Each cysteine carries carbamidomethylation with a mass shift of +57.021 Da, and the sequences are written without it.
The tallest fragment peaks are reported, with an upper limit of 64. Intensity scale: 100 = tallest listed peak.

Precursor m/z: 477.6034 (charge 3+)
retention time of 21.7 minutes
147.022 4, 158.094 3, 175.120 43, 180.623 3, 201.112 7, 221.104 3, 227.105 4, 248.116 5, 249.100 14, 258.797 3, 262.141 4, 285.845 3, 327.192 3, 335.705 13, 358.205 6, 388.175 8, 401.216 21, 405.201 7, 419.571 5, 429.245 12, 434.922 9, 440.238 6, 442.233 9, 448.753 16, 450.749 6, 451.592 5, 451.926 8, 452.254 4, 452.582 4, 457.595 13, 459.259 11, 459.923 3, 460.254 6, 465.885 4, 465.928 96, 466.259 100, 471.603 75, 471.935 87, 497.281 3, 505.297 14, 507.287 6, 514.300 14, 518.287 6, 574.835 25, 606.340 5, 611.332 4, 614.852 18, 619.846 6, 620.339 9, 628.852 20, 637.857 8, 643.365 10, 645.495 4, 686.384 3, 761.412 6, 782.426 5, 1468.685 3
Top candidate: QHRLPERLPER, high
Formula: C61H103N23O17
Monoisotopic mass: 1429.7902 Da
Precursor mass error: -1.3 ppm
Explained intensity: 56%
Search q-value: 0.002
Source protein: Ankyrin repeat domain-containing protein 17 isoform X1 (LOC113496677, A0A7E5VUF2)
Position in protein: 2180-2190
Protein's organism: Trichoplusia ni
Precursor neutral mass: 1429.788 Da
Fragment annotation:
  471.935 precursor-NH3^3
  471.603 precursor-H2O^3
  175.120 y1
  574.835 y9-NH3^2
  401.216 y3
  628.852 b10^2
  448.753 y7^2
  249.100 b2-NH3
  505.297 y8^2
  514.300 y4
  335.705 y5^2
  459.259 b7^2
  643.365 y10-NH3^2
  620.339 b10-NH3^2
  434.922 y10^3
  201.112 y3^2
  405.201 b3-NH3
  619.846 b10-H2O^2
  518.287 b4-NH3
  450.749 b7-NH3^2
  440.238 y7-NH3^2
  761.412 b6
  507.287 b8-NH3^2
  782.426 y6-NH3
  248.116 b2-H2O
  227.105 internal PE
  327.192 y5-NH3^2
  158.094 y1-NH3

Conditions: Origin (species): Trichoplusia ni. Recorded for this sample: strain: High Five cells; material: purified recombinant human UBR4/KCMF1/CALM1 complex with copurified insect proteins; extract: HisTrap affinity and size-exclusion purification. Protease used: trypsin. The spectra come from Orbitrap Exploris 480, and fragmentation was by HCD.